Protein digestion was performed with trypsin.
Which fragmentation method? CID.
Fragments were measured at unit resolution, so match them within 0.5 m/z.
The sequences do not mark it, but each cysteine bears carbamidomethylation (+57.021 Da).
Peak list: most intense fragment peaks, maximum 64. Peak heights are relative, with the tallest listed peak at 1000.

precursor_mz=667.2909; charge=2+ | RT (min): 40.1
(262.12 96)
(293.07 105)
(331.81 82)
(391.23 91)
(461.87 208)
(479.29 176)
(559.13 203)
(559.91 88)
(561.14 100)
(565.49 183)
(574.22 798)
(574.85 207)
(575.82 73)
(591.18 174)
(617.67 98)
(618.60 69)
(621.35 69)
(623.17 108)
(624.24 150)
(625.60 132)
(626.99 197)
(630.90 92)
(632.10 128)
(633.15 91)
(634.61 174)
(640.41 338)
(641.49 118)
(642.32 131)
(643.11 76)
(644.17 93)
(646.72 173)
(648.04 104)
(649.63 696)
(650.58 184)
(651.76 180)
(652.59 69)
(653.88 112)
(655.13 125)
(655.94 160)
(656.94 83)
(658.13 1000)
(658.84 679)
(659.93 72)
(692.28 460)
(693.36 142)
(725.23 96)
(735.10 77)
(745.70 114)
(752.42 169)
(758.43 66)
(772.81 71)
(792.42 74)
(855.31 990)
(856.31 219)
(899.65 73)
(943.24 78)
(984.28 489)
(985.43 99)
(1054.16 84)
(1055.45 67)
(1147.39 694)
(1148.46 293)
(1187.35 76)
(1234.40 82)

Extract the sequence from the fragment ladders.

In neutral form, the 2+ precursor at m/z 667.2909 has a mass of 1332.567 Da.

From a start of water plus a proton (19.018), the y ions read from the C-terminal end:
y2 262.12: +243.10 = perhaps D + K/Q, or E + N, or G + W, or R + S (order unknown)
y3 391.23: +129.11 = E
y5 591.18: +199.95 = perhaps A + E, or L/I + S, or T + V (order unknown)
y6 692.28: +101.10 = T
y7 855.31: +163.03 = Y
y8 984.28: +128.97 = E
y9 1147.39: +163.11 = Y
y10 1234.40: +87.01 = S
Mass difference, last y ion to MH+: 99.17 = V

b series, N-terminal residue first, counted from a proton (1.007):
b? 642.32: +641.31 = a gap of unknown composition
b? 943.24: +300.92 = perhaps D + W (order unknown)
b? 1187.35: +244.11 = perhaps D + E, or F + P, or L/I + M, or M(+15.99) + P (order unknown)
Going from the last b ion to the whole peptide (MH+ minus water): 128.21 = K/Q

b 1187.35 plus y 262.12 differs from the neutral mass plus two protons by 114.89 = D

From these steps alone: VSYEYT<199.95>ED(K/Q).

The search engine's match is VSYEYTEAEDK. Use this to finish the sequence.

199.95 = EA (calculated 200.080)
Its calculated mass is 1332.572 Da, and the precursor gives 1332.567.

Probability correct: 99%
Peak identities: {"precursor-H2O^2": 658.13, "y7": 855.31, "y9^2": 574.22, "y9": 1147.39, "y8": 984.28, "y6": 692.28, "y9 M+1": 1148.46, "y7 M+1": 856.31, "y5": 591.18, "b5-H2O": 624.24, "y6 M+1": 693.36, "b5": 642.32, "y8 M+1": 985.43, "y10^2": 617.67, "b6-H2O": 725.23, "y2": 262.12, "y3": 391.23, "y10": 1234.40, "b8": 943.24, "b10": 1187.35}